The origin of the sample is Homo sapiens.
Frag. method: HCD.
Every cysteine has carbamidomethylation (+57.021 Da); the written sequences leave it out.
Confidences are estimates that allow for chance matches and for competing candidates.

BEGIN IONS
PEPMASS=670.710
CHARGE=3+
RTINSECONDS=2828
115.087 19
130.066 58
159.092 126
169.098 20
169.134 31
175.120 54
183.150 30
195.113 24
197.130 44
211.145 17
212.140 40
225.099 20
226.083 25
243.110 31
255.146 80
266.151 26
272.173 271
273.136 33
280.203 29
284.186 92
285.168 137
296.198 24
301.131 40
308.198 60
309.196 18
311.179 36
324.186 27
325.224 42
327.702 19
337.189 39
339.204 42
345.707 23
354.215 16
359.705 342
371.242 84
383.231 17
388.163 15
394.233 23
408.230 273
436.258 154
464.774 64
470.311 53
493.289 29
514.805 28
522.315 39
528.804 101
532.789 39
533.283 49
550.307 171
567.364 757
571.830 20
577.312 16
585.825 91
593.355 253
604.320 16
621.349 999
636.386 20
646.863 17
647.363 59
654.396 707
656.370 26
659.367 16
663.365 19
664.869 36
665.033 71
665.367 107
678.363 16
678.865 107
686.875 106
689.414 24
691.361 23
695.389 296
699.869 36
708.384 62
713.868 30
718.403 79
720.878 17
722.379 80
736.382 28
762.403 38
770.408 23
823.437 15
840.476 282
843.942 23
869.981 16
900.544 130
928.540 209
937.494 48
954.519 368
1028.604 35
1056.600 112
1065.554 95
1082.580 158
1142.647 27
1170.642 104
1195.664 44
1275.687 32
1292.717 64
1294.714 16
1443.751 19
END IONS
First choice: GARPPAAPPLQNWSPVVPR
Conf.: 99%
Next best: none
Mods: none | Formula: C92H144N28O23 | Intensity explained: 91% | Backbone bonds with an ion: 14 of 18 | Organism: Homo sapiens | Residues whose order the peaks leave open: G1-R3, P4-A6
Annotated peaks: [(621.349, "b7"), (567.364, "y5"), (654.396, "y6"), (954.519, "y8"), (359.705, "b8 2+"), (695.389, "y12 2+"), (840.476, "y7"), (408.230, "b9 2+"), (272.173, "y2"), (593.355, "a7"), (928.540, "b10"), (550.307, "b6"), (1082.580, "y9"), (436.258, "internal-PPLQ"), (285.168, "b3"), (900.544, "a10"), (159.092, "imm. W"), (1056.600, "b11"), (665.367, "precursor-NH3 3+ isotope"), (678.865, "b13 2+"), (686.875, "y12-NH3 2+"), (1170.642, "b12"), (528.804, "b11 2+"), (1065.554, "y9-NH3"), (284.186, "y5 2+"), (585.825, "b12 2+"), (371.242, "y3"), (722.379, "b14 2+"), (255.146, "y2-NH3"), (718.403, "b8"), (665.033, "precursor-NH3 3+"), (1292.717, "y11"), (464.774, "b10 2+"), (308.198, "internal-PPL"), (175.120, "y1"), (470.311, "y4"), (533.283, "b6-NH3"), (937.494, "y8-NH3"), (197.130, "internal-PV"), (1195.664, "y10"), (339.204, "internal-PLQ"), (301.131, "internal-NW"), (522.315, "a6"), (337.189, "internal-PPAA"), (532.789, "y9-H2O 2+"), (311.179, "b7 2+"), (1028.604, "a11"), (273.136, "internal-NW-CO"), (1275.687, "y11-NH3"), (243.110, "internal-QN"), (169.134, "internal-PV-CO"), (713.868, "b14-NH3 2+"), (183.150, "internal-PL-CO"), (736.382, "internal-PPLQNW"), (1142.647, "a12"), (266.151, "internal-PPA"), (296.198, "internal-PVV"), (195.113, "internal-PP"), (636.386, "y6-H2O"), (169.098, "internal-PA"), (1443.751, "b14"), (327.702, "y6 2+"), (211.145, "internal-PL"), (383.231, "internal-SPVV"), (646.863, "y11 2+"), (354.215, "y3-NH3"), (577.312, "b12-NH3 2+"), (604.320, "b7-NH3"), (869.981, "b17 2+"), (388.163, "internal-NWS")]